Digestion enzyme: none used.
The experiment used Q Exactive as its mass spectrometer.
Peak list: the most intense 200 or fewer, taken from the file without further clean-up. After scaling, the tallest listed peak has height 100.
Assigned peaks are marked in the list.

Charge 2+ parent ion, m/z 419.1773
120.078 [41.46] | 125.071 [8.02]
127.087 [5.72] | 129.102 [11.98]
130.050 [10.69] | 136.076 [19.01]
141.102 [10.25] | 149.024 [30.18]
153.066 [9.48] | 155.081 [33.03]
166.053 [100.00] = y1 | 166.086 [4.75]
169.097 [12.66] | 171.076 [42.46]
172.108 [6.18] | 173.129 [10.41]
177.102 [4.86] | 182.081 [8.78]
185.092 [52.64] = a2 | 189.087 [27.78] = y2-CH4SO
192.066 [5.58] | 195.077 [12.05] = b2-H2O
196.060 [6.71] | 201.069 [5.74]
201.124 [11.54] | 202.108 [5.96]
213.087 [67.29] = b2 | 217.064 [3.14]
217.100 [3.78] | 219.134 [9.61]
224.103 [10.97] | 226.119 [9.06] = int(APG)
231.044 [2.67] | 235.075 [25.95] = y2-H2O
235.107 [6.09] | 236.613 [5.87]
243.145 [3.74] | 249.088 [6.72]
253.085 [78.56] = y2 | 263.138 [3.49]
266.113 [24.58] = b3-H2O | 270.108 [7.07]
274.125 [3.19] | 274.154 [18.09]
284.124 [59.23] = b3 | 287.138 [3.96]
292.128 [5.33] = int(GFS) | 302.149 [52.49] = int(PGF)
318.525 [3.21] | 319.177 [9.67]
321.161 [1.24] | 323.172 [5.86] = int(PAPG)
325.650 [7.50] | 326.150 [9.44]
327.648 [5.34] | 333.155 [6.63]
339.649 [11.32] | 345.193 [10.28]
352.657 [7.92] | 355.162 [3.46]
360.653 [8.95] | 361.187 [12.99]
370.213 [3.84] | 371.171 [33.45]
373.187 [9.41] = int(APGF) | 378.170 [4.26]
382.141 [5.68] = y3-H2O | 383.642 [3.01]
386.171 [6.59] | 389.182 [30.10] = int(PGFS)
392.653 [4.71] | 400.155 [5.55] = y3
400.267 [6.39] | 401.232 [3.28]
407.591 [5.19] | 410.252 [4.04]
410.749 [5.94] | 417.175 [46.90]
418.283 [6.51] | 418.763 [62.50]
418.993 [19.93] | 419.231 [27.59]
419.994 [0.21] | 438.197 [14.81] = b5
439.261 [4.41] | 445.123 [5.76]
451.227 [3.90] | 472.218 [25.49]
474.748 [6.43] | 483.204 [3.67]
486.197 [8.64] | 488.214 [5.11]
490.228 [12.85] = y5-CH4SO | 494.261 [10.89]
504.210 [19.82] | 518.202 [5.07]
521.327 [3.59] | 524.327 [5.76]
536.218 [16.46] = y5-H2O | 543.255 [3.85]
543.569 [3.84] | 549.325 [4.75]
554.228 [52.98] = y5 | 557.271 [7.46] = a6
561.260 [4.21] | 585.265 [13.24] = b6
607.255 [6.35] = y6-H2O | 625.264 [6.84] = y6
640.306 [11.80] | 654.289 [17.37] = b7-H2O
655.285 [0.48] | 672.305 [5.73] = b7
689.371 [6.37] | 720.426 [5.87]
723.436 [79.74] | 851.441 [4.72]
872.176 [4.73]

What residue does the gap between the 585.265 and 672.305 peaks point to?
The gap equals 87.040 and corresponds to serine (S), which has a residue mass of 87.032.

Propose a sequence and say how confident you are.
DPAPGFSM(ox) (99%)